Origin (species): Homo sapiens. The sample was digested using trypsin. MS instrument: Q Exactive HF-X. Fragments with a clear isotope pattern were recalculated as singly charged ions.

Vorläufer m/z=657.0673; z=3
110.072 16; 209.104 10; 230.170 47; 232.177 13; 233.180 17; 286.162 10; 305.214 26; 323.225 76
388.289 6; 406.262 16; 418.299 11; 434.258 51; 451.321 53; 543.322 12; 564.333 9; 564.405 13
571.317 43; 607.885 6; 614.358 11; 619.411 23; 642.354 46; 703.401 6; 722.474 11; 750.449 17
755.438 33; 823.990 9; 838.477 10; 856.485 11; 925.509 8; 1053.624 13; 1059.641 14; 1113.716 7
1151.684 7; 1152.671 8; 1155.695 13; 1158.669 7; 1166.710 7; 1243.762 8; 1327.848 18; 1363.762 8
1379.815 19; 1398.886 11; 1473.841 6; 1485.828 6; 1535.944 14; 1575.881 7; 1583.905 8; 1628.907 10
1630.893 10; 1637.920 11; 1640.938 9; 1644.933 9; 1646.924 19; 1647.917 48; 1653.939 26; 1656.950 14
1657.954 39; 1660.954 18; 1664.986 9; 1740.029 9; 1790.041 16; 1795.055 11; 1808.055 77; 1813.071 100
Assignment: no confident match